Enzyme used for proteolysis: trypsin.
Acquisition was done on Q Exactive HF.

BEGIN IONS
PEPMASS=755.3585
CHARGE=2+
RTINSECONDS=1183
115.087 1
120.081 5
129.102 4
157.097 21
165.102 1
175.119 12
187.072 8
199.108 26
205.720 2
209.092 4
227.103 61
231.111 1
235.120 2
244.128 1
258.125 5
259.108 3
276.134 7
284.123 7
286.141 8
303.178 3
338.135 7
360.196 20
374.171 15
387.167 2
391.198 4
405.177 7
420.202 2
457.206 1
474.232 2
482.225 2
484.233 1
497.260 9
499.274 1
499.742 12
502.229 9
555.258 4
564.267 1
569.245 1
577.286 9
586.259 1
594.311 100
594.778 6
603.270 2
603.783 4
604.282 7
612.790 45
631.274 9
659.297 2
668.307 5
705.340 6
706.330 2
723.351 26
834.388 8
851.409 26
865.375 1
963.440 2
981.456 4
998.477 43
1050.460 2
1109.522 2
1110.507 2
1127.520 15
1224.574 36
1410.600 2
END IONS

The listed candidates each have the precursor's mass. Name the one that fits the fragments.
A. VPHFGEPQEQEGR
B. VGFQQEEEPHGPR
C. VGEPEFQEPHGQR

C; VGEPEFQEPHGQR. Matched b and y fragment ions: 2 for A, 4 for B and 18 for C.

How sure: almost certain
Peak annotations: 120.081 (imm F); 129.102 (a2); 157.097 (b2); 175.119 (y1); 187.072 (int(GE)); 199.108 (int(EP-CO)); 209.092 (int(EP-H2O)); 227.103 (int(EP)); 235.120 (int(PH)); 276.134 (int(FQ)); 284.123 (int(GEP)); 286.141 (b3); 303.178 (y2); 360.196 (y3); 374.171 (int(PEF)); 387.167 (int(EFQ-H2O)); 405.177 (int(EFQ)); 420.202 (int(PHGQ)); 497.260 (y4); 499.742 (y8++); 502.229 (int(PEFQ)); 555.258 (y9-H2O++); 564.267 (y9++); 577.286 (y5-NH3); 594.311 (y5); 603.783 (y10-H2O++); 604.282 (b11++); 612.790 (y10++); 631.274 (int(PEFQE)); 659.297 (b6); 668.307 (b12++); 705.340 (y6-H2O); 706.330 (y6-NH3); 723.351 (y6); 834.388 (y7-NH3); 851.409 (y7); 981.456 (y8-NH3); 998.477 (y8); 1109.522 (y9-H2O); 1110.507 (y9-NH3); 1127.520 (y9); 1224.574 (y10)